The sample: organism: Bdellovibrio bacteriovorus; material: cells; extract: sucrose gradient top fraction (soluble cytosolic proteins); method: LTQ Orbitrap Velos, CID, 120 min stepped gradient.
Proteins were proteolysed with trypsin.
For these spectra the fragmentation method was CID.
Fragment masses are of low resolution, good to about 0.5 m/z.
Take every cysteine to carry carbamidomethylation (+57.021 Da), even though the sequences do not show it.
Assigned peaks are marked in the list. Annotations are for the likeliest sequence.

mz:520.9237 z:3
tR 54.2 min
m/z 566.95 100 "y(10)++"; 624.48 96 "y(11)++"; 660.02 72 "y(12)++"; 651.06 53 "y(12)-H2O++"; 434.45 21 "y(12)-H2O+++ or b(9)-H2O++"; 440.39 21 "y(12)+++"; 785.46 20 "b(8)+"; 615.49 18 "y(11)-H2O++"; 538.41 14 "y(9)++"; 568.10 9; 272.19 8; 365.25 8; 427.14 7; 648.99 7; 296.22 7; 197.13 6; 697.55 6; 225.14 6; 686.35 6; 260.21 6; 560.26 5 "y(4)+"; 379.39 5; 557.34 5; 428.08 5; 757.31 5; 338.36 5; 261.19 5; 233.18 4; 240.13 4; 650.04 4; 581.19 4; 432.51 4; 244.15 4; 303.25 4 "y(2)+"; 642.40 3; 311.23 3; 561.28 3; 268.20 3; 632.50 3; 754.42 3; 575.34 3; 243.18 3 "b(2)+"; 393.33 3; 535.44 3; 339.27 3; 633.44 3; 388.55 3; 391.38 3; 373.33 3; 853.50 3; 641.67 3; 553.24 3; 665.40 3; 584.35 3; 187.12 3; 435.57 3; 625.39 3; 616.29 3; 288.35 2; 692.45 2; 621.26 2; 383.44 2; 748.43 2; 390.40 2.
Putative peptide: ELADGLEGTDQERK (confidence 0.99)
Monoisotopic mass: 1559.7427 Da; Matched intensity: 67%; Bonds covered: 7 of 13; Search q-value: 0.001; Protein match: JmjC domain-containing protein (B9G79_01190, A0A1Z3N474); Measured neutral mass: 1559.749 Da; Order not shown by the fragments: E1-L2, L6-G8, T9-D10, Q11-E12, R13-K14